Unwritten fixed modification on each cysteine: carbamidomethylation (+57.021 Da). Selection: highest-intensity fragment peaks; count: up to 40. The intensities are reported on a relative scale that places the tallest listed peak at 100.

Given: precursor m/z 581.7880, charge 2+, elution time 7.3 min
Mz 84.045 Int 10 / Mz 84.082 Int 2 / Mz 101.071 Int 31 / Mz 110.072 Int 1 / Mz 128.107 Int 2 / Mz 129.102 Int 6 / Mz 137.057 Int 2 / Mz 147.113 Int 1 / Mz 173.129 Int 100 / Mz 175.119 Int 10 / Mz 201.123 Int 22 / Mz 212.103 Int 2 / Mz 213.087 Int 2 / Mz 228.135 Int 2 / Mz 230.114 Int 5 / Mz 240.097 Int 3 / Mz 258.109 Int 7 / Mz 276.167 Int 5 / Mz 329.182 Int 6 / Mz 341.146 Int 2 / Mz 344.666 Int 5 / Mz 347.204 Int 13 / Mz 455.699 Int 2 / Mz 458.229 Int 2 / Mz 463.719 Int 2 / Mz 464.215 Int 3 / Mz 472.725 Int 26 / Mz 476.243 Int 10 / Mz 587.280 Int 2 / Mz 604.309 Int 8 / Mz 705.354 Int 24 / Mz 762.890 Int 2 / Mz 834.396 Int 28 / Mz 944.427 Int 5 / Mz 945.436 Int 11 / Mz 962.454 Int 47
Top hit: TVQETQEATR [0.99]
Chemical formula: C46H79N15O20 | Explained intensity: 92% | Backbone bonds with an ion: 8 of 9 | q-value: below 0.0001 | Protein's organism: Myxococcus xanthus | Precursor neutral mass: 1161.561 Da | Order not fixed by the main ion series: T1-V2
Marked peaks:
84.045  imm(E-H2O)
101.071  imm(Q)
173.129  a2
175.119  y1
201.123  b2
212.103  TQ-H2O internal
228.135  VQ internal
230.114  TQ internal
240.097  QE-H2O internal
258.109  QE internal
276.167  y2
329.182  b3
344.666  y6-NH3++
347.204  y3
458.229  b4
472.725  y8-H2O++
476.243  y4
587.280  y5-NH3
604.309  y5
705.354  y6
834.396  y7
945.436  y8-NH3
962.454  y8

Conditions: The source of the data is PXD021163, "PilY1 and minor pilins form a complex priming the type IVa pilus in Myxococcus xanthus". The sample comes from Myxococcus xanthus DK 1622. Sample conditions: strain: DK1622 derivative. The proteins had been digested by trypsin. Measured on Q Exactive.